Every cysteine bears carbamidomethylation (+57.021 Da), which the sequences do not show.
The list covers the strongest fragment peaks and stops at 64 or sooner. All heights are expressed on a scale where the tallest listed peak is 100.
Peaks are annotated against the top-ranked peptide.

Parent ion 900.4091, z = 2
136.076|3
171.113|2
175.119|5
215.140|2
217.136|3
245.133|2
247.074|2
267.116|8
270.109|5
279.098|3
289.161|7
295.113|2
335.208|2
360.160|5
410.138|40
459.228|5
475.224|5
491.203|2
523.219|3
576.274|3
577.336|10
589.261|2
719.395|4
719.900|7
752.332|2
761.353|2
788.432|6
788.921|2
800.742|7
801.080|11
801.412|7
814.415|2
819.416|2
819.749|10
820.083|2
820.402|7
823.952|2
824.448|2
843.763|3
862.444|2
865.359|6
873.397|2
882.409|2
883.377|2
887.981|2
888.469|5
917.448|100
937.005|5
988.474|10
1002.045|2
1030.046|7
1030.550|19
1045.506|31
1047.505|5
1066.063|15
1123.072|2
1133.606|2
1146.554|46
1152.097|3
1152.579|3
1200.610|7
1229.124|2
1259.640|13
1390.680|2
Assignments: 175.119 [y1], 289.161 [y2], 475.224 [y4], 576.274 [y5], 820.402 [y7], 917.448 [y8], 459.228 [y8++], 1045.506 [y10], 1146.554 [y11], 1259.640 [y12], 1390.680 [y13], 295.113 [b2], 410.138 [b3], 883.377 [b8], 865.359 [b8-H2O], 267.116 [a2], 215.140 [internal LT], 217.136 [internal ML-CO], 245.133 [internal ML], 247.074 [internal DM], 279.098 [internal YD], 360.160 [internal DML], 523.219 [internal YDML], 136.076 [Imm-Y]
Call: MYDMLTGAPPFTGENR
Confidence in the match: 99%
Mods: none | Elemental formula: C78H118N20O25S2 | Calculated monoisotopic mass: 1798.8018 Da | Error: +1.0 ppm | Intensity explained: 62% | Source protein: Ribosomal protein S6 kinase beta-1 (RPS6KB1, P23443) | Observed mass: 1798.804 Da | Order taken from the database: M1-Y2, G7-A8, P10-F11, G13-E14

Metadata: The sample originates from Homo sapiens. Which fragmentation method? HCD.